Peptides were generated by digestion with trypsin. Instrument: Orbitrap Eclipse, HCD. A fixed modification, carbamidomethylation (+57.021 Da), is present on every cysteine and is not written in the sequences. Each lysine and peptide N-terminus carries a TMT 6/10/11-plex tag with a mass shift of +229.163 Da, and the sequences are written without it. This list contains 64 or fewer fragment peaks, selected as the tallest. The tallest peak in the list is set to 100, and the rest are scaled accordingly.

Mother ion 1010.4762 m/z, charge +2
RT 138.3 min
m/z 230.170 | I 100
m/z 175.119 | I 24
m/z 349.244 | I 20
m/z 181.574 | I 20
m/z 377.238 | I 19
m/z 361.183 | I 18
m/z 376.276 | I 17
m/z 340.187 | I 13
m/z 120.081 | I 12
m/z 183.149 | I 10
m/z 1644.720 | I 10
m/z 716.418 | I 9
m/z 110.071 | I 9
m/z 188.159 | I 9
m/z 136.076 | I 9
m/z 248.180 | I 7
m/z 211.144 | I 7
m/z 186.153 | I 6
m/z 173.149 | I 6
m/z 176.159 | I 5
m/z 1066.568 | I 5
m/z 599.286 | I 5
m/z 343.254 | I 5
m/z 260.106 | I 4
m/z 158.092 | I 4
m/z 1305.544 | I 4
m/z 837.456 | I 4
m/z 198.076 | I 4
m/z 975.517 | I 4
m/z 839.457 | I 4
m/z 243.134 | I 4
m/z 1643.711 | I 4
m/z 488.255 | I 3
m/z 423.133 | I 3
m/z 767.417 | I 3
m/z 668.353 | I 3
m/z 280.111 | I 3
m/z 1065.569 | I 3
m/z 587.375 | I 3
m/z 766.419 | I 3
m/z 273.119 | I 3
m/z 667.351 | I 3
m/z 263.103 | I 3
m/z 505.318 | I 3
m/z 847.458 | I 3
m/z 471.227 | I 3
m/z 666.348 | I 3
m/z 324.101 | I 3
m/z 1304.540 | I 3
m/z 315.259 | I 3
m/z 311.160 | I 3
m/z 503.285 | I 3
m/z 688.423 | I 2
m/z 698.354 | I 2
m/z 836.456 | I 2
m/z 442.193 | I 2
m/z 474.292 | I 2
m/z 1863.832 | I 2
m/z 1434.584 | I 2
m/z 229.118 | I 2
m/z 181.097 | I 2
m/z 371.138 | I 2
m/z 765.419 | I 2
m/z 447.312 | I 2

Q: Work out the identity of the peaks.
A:
| m/z | ion |
|---|---|
| 120.08 | F immonium |
| 136.08 | Y immonium |
| 158.09 | y_1-NH3 |
| 175.12 | y_1 |
| 230.17 | cleaved tag |
| 273.12 | y_2-NH3 |
| 340.19 | internal-PLE |
| 349.24 | a_1 |
| 361.18 | y_3 |
| 377.24 | b_1 |
| 423.13 | internal-CFD |
| 471.23 | internal-PLEM |
| 474.29 | b_2 |
| 587.38 | b_3 |
| 599.29 | internal-PLEMQ |
| 688.42 | a_4 |
| 698.35 | internal-PLEMQV |
| 716.42 | b_4 |
| 847.46 | b_5 |
| 975.52 | b_6 |
| 1304.54 | y_10 |
| 1643.71 | y_13 |

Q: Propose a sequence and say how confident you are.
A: FPLEMQVYCFDADR
Certainty: very strong, 99%

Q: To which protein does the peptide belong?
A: Receptor-type tyrosine-protein phosphatase zeta (Ptprz1, B9EKR1), residues 149 to 162.

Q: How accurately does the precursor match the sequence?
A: Theory gives m/z 1010.4789; the error is then -2.7 ppm.

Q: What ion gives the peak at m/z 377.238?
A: At m/z 377.238: b_1, corresponding to the first residue (F), charge 1+.

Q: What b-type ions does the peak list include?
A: b1, b2, b3, b4, b5 and b6.